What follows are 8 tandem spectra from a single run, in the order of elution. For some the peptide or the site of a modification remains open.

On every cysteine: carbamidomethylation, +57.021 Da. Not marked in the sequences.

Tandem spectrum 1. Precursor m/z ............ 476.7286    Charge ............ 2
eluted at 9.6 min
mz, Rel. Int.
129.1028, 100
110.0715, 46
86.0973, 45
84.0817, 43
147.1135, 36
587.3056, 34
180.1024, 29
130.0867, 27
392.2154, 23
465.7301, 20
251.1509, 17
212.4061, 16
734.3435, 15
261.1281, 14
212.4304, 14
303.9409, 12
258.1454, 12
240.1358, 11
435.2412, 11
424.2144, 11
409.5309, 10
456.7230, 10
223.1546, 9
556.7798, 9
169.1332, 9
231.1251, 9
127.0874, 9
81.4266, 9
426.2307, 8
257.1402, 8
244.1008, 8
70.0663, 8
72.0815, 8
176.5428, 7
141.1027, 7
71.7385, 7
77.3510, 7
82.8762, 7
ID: none found

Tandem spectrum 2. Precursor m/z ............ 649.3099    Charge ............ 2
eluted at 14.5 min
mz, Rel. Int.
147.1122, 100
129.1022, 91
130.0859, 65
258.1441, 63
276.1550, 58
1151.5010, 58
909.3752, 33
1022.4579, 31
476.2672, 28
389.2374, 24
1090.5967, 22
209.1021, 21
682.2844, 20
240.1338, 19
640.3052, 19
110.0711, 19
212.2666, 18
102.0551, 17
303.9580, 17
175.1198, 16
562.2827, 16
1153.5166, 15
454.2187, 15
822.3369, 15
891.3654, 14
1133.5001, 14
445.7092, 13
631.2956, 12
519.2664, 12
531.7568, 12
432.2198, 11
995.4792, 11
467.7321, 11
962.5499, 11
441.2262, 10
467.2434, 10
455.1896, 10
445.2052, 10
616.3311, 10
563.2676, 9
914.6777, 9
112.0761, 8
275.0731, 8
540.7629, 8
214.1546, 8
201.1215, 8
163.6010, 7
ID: unknown

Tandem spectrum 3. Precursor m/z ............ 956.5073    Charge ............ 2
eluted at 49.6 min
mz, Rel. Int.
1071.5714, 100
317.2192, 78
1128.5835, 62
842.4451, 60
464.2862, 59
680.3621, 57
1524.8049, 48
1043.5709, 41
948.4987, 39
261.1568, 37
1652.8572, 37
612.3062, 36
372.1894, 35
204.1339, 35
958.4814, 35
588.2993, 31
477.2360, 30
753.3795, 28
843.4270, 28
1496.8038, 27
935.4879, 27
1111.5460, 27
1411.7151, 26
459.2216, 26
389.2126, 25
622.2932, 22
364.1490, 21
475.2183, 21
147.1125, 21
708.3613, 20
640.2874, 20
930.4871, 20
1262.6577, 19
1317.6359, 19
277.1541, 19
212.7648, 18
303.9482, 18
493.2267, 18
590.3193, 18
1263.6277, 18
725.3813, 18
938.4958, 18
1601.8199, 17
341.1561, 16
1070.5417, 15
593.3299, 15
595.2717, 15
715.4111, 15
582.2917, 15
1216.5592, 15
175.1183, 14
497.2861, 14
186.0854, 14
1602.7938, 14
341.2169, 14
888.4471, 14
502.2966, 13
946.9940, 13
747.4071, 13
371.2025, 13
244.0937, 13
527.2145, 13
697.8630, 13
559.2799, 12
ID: not identified
Some peaks fit a peptide that may have been co-isolated: RQFAAQANAIGPWIQNK (2+), giving y1 147.11, y2 261.16, y3 389.21, y4 502.30, b9 958.48, b10 1071.57, b11 1128.58, b13 1411.72, b14 1524.80, b15 1652.86

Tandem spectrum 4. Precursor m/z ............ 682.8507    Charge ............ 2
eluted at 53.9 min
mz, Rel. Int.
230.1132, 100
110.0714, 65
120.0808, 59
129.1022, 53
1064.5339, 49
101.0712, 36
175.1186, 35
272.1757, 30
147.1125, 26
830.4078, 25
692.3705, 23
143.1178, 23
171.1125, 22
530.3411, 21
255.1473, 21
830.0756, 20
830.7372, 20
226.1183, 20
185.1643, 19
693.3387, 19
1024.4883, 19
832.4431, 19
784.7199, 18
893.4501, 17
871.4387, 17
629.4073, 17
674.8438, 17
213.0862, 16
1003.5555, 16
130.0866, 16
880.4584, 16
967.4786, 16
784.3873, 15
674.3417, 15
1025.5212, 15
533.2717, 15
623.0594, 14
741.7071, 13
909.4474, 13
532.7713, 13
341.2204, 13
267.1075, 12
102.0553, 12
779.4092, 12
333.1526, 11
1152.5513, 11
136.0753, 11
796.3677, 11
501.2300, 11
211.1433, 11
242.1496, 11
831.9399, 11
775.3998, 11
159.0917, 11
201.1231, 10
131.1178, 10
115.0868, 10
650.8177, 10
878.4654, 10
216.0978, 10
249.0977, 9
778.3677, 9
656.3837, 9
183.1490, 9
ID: LVQMSICSSLAR [medium]; else WLPSTSPVTGYR selected as M+1 [very low]
Different peptides fit this precursor.
Assigned peaks (first sequence):
175.12 → y1
693.34 → y6
893.45 → y8
1024.49 → y9
1152.55 → y10
341.22 → b3
185.16 → a2
674.34 → precursor-NH3^2
101.07 → imm Q
674.84 → precursor-NH3^2 M+1

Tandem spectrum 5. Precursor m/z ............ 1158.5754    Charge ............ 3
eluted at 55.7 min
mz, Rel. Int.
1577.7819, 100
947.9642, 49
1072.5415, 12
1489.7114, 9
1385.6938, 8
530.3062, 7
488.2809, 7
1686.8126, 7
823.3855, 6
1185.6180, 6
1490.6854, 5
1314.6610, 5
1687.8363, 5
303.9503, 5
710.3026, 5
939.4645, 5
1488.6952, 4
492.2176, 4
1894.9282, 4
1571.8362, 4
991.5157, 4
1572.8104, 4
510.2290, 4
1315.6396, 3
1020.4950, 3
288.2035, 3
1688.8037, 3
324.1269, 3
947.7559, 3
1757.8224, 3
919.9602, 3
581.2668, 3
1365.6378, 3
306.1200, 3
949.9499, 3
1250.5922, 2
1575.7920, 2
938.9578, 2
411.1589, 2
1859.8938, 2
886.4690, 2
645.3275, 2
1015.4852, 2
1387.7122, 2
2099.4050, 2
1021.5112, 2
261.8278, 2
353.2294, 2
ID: unassigned

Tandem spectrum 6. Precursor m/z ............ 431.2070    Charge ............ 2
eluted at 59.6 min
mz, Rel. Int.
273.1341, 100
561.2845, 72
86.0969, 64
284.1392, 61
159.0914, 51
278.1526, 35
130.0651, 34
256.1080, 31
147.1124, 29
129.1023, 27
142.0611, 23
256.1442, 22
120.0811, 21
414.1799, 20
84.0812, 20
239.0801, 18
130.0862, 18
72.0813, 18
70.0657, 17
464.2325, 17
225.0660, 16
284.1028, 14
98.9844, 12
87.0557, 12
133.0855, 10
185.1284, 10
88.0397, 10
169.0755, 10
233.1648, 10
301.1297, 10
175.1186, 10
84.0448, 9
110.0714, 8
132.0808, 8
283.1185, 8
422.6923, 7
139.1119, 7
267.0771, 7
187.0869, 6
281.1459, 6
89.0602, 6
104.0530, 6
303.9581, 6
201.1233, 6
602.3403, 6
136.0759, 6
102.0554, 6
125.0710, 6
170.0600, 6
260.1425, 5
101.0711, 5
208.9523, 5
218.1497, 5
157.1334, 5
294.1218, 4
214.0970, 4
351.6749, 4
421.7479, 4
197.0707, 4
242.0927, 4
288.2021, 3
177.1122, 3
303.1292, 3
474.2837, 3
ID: none found

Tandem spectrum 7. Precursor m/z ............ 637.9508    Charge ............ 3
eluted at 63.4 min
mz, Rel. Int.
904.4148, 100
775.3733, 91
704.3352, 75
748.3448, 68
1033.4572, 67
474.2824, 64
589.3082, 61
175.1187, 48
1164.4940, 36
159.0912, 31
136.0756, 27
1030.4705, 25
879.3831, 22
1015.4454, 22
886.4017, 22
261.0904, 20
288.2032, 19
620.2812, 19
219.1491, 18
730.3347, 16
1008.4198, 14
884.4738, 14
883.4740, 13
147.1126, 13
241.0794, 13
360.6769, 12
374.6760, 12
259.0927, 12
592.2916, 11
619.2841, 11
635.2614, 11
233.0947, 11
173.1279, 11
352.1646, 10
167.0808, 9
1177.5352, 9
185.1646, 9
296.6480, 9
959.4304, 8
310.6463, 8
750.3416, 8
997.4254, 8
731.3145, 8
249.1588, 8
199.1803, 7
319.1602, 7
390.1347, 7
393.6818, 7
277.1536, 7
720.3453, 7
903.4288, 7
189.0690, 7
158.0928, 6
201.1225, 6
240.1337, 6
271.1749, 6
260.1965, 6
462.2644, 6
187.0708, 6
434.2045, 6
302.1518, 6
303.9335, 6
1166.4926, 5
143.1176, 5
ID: unidentified

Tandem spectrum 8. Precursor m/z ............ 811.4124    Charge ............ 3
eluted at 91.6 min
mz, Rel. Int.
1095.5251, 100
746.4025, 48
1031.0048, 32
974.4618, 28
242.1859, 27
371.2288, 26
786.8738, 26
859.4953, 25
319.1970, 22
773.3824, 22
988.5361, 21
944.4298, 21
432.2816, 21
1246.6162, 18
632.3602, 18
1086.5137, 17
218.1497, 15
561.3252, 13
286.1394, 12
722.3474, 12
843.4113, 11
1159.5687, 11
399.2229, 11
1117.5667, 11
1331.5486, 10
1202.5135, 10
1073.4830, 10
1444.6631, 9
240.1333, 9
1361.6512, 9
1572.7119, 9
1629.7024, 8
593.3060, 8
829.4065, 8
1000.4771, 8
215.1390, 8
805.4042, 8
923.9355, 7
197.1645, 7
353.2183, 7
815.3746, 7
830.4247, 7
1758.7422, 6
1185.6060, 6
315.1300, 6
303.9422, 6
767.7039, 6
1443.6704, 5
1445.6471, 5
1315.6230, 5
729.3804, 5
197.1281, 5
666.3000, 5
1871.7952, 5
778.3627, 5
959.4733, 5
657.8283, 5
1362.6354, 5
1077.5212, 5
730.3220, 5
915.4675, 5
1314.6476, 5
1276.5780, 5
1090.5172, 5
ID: no reliable match
Some peaks fit a peptide that may have been co-isolated: IKELTERAEDEEEINAELTAK (3+), giving y2 218.15, b2 242.19, y3 319.20, b3 371.23, y4 432.28, y5 561.33, y6 632.36, y7 746.40, y9 988.54, y10 1117.57, b10 1185.61, y11 1246.62, b11 1314.65, y12 1361.65

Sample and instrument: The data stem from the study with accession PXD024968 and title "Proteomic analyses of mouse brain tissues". The origin of the sample is Mus musculus. The enzyme used for digestion was trypsin. MS2 spectra: HCD, acquired on Q Exactive HF.